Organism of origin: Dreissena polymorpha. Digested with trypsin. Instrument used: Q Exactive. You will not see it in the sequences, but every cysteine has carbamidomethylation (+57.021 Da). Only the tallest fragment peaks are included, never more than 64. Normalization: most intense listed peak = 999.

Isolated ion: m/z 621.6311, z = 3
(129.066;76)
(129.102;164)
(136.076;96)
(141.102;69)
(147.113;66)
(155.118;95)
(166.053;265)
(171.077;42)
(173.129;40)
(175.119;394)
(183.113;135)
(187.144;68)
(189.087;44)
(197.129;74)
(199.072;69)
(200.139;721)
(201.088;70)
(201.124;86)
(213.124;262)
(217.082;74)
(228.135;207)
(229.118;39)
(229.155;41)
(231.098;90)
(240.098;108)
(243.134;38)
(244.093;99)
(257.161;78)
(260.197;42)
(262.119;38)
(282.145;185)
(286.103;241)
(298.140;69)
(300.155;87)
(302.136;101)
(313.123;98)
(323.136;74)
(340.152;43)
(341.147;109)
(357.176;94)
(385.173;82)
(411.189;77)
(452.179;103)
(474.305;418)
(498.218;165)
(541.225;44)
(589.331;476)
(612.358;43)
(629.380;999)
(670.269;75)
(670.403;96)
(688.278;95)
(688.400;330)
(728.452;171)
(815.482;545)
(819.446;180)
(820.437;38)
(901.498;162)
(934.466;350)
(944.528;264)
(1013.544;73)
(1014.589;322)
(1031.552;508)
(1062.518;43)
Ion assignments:
175.119 → y1
240.098 → b2-H2O
257.161 → y2-NH3
302.136 → TEA internal
341.147 → b3-H2O
357.176 → LQD internal
474.305 → y4
541.225 → b5-H2O
589.331 → y5
670.269 → b6-H2O
688.278 → b6
688.400 → y6
819.446 → y7
934.466 → y8
1062.518 → y9
Possible sequences: {"EQTEAELQDMVDSIVR": 0.99}
Modifications: none | Elemental formula: C76H127N21O31S | Calculated mass: 1861.8728 Da | Matched intensity: 28% | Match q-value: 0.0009 | Protein: Phosphoglucomutase (DPMN_117174, A0A9D4KQ52) | Location: 642-657 | Measured neutral mass: 1861.871 Da